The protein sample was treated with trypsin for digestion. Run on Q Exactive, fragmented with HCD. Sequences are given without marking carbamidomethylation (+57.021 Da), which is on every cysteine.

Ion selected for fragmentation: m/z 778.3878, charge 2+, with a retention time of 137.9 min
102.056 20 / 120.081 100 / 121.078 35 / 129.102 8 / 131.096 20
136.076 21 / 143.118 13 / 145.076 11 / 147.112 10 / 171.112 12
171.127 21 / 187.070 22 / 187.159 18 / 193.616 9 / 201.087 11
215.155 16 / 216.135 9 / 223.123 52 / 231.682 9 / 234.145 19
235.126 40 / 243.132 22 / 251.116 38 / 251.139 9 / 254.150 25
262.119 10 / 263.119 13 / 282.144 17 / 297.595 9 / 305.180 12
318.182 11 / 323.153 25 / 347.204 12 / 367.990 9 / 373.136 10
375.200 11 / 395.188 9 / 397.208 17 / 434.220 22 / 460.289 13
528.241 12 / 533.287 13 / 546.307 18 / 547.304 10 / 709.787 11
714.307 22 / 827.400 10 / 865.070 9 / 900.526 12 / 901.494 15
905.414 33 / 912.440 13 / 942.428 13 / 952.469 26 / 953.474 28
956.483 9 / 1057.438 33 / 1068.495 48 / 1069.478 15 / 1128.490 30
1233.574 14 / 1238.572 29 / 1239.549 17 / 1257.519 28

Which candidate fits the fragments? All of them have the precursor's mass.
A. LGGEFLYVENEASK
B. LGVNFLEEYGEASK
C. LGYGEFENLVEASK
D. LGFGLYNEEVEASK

Option: D; peptide: LGFGLYNEEVEASK. Matched b and y ions by option: 5 for A, 5 for B, 6 for C and 11 for D.

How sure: 99%
Labelled peaks:
147.112  y1 +K
234.145  y2 +S
305.180  y3 +A
434.220  y4 +E
533.287  y5 +V
905.414  y8 +NEE
1068.495  y9 +Y
1238.572  y11 +GL
171.112  b2 +LG
318.182  b3 +F
375.200  b4 +G
129.102  y1-H2O
216.135  y2-H2O
1233.574  b11-H2O
143.118  a2
347.204  a4
262.119  int. GFG
373.136  int. NEE
102.056  immonium E
120.081  immonium F
136.076  immonium Y
Likely co-fragmented peptide: EGIEADDLADMYSK (2+, m/z 778.85): b2 187.070, y3 397.208, y6 714.307, y9 1057.438, y11 1257.519